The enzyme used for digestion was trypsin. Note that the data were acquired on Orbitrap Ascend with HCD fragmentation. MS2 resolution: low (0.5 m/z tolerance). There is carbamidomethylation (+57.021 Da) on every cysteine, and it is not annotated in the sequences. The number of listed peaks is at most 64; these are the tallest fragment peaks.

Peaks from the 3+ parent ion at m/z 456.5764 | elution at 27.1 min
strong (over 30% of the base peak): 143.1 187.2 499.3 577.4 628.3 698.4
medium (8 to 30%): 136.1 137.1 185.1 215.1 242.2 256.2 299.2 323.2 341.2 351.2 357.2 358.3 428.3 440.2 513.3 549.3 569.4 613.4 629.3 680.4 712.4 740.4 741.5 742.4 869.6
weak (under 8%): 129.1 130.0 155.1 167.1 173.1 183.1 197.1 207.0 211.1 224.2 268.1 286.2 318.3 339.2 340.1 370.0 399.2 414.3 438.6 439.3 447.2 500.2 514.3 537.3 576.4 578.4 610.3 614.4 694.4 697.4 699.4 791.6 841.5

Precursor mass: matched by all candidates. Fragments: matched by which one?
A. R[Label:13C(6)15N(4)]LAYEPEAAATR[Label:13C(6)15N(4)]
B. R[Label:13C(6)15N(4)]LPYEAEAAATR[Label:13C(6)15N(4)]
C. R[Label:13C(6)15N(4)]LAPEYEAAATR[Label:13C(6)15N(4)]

C; R[Label:13C(6)15N(4)]LAPEYEAAATR[Label:13C(6)15N(4)]. Totals of matched b and y ions: 12 for A, 12 for B and 14 for C.

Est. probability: 0.99
Peak identities: {"136.1": "imm(Y)", "185.1": "y1", "268.1": "y2-H2O", "286.2": "y2", "323.2": "a3", "339.2": "y3-H2O", "351.2": "b3", "357.2": "y3", "428.3": "y4", "499.3": "y5", "549.3": "a5", "577.4": "b5", "578.4": "b5 isotope", "610.3": "y6-H2O", "628.3": "y6", "629.3": "y6 isotope", "740.4": "b6"}